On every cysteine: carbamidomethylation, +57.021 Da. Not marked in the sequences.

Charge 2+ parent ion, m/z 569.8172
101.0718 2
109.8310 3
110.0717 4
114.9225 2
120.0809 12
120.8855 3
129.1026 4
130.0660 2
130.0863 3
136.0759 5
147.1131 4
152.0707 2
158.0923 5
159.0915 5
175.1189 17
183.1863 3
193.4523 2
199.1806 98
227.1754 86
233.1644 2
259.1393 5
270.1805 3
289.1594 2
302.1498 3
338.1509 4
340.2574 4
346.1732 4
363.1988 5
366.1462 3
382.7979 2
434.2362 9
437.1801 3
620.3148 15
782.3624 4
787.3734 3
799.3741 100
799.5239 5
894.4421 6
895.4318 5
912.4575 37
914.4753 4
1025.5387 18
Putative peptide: unknown

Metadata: Enzymatic digestion was performed using trypsin. Mass spectrometer Q Exactive HF, fragmentation HCD.